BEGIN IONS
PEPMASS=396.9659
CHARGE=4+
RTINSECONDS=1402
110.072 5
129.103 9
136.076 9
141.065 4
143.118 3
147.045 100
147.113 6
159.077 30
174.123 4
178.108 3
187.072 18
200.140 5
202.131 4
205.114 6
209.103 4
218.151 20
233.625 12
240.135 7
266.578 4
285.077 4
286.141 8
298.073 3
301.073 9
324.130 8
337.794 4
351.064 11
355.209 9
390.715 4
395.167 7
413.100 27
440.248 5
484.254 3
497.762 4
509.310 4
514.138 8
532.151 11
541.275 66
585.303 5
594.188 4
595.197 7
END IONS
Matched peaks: 390.715 (y6^2) | 440.248 (y7^2) | 497.762 (y8^2) | 110.072 (Imm-H) | 136.076 (Imm-Y)
Suggested sequence: ARVYTDVNTHRPR - 90%
Modified residues: none; Monoisotopic mass: 1583.8281 Da; Precursor mass error: +4.0 ppm; Bond coverage: 3 of 12; Taxon: Mus musculus

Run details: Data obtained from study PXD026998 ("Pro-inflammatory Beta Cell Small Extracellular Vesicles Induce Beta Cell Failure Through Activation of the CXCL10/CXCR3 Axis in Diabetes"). Source organism: Mus musculus. Experimental condition: strain: MIN6; material: small extracellular vesicles from beta cells; treatment: pro-inflammatory cytokines. Peptides were generated by digestion with trypsin. Run on Orbitrap Fusion Lumos, fragmented with HCD.